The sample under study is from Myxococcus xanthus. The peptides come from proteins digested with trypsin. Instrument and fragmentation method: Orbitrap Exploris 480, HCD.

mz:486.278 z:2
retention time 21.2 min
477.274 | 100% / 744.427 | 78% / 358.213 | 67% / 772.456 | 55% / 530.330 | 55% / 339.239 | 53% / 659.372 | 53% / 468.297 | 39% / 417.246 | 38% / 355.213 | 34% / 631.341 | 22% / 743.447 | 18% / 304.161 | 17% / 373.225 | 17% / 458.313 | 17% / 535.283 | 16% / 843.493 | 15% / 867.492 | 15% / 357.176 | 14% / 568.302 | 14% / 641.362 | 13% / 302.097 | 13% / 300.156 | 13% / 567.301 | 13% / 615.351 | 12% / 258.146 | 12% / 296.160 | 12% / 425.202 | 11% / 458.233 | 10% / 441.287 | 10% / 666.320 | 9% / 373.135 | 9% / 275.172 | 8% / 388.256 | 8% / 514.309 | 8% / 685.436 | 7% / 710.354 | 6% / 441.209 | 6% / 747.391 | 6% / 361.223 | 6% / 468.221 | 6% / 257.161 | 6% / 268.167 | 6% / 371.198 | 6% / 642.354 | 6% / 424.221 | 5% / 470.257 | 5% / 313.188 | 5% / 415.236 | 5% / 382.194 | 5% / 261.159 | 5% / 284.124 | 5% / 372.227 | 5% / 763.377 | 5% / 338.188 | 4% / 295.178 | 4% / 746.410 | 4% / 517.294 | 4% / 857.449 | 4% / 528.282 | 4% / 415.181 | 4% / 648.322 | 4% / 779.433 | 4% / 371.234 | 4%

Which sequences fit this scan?
QALELLER
Confidence in the match: near certain
Runners-up: none

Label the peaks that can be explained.
| m/z | ion |
|---|---|
| 295.178 | b3-18 |
| 296.160 | b3-17 |
| 304.161 | y2 |
| 313.188 | b3 |
| 417.246 | y3 |
| 424.221 | b4-18 |
| 425.202 | b4-17 |
| 477.274 | p-18(2+) |
| 530.330 | y4 |
| 641.362 | y5-18 |
| 659.372 | y5 |
| 772.456 | y6 |
| 779.433 | b7-18 |
| 843.493 | y7 |

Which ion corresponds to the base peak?
The m/z 477.274 peak is p-18(2+), meaning the whole peptide after loss of water.

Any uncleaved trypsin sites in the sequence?
Missed sites: 0.

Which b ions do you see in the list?
b3.